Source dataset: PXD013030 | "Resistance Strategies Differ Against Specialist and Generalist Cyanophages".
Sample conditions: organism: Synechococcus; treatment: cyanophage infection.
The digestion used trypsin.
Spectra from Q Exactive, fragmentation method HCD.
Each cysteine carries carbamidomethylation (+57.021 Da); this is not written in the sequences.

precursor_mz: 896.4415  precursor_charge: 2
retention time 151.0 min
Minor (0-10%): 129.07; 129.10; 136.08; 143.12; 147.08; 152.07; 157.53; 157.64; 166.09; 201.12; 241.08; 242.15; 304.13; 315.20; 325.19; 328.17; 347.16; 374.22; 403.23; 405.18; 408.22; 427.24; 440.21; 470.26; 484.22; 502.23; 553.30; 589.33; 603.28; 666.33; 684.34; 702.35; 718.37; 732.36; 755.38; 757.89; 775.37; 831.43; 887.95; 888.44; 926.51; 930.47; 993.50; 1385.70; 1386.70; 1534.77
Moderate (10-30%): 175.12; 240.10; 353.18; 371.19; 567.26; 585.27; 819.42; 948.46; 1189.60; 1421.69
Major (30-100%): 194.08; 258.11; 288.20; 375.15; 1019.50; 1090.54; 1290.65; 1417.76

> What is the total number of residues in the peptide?
Length: 16 residues.

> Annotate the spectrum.
175.12: y1
288.20: y2
589.33: y5
718.37: y6
819.42: y7
948.46: y8
1019.50: y9
1090.54: y10
1189.60: y11
1290.65: y12
1421.69: y13
1534.77: y14
258.11: b2
371.19: b3
502.23: b4
603.28: b5
702.35: b6
240.10: b2-18
241.08: b2-17
353.18: b3-18
484.22: b4-18
585.27: b5-18
684.34: b6-18
755.38: b7-18
201.12: internal TV
242.15: internal QI

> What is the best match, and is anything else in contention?
EQIMTVAAETESVDIR
Conf.: secure, 99%

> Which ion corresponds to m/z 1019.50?
Assignment for m/z 1019.50: y9, i.e. the last 9 residues (AETESVDIR), charge 1+.

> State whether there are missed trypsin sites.
No, none.